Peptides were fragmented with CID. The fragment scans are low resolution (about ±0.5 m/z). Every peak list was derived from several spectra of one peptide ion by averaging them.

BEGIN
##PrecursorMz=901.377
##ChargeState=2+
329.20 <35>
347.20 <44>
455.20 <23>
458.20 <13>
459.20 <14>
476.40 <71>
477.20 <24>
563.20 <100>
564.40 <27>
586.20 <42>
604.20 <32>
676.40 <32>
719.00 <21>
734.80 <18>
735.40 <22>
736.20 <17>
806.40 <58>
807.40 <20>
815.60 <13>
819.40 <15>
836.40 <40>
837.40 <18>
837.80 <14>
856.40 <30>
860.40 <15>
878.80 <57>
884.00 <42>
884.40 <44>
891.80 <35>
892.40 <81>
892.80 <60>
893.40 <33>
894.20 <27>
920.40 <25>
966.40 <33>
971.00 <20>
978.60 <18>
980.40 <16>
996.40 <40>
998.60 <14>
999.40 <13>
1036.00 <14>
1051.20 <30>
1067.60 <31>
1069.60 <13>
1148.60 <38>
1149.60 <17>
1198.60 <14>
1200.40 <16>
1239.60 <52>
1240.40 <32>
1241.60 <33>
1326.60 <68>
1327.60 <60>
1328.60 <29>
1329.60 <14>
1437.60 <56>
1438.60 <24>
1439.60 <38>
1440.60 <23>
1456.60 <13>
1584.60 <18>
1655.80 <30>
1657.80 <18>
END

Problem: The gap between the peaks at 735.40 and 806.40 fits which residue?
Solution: Observed 71.00, residue mass 71.04, matched to alanine (A).

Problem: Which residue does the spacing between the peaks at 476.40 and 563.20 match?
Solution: Observed difference: 86.80. Matching residue: serine (S). Residue mass: 87.03.

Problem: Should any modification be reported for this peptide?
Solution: Yes (acetylation on the N-terminus, carbamidomethylation on C8 and carbamidomethylation on C9).

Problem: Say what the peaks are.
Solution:
| m/z | ion |
|---|---|
| 347.20 | y3 |
| 476.40 | y4 |
| 563.20 | y5 |
| 676.40 | y6 |
| 836.40 | y7 |
| 996.40 | y8 |
| 1067.60 | y9 |
| 1198.60 | y10 |
| 1329.60 | y11 |
| 604.20 | b5 |
| 735.40 | b6 |
| 806.40 | b7 |
| 966.40 | b8 |
| 1239.60 | b10 |
| 1326.60 | b11 |
| 1584.60 | b13 |
| 1655.80 | b14 |
| 458.20 | y4-H2O |
| 459.20 | y4-NH3 |
| 819.40 | y7-NH3 |
| 455.20 | b4-H2O |
| 586.20 | b5-H2O |
| 1437.60 | b12-H2O |
| 892.40 | precursor-H2O^2+ |
| 477.20 | y4 M+1 |
| 807.40 | b7 M+1 |
| 837.40 | y7 M+1 |
| 1240.40 | b10 M+1 |
| 1327.60 | b11 M+1 |
| 1438.60 | b12-H2O M+1 |

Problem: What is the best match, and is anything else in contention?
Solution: [Acetyl]-TLESMMAC[Carbamidomethyl]C[Carbamidomethyl]LSEEAK
Confidence in the match: secure, 99%
Close rivals: none in contention

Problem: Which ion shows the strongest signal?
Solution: The signal at m/z 563.20 corresponds to y5, namely the last 5 residues (SEEAK), charge 1+.

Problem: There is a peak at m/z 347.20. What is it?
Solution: It is y3 at m/z 347.20: the last 3 residues (EAK), charge 1+.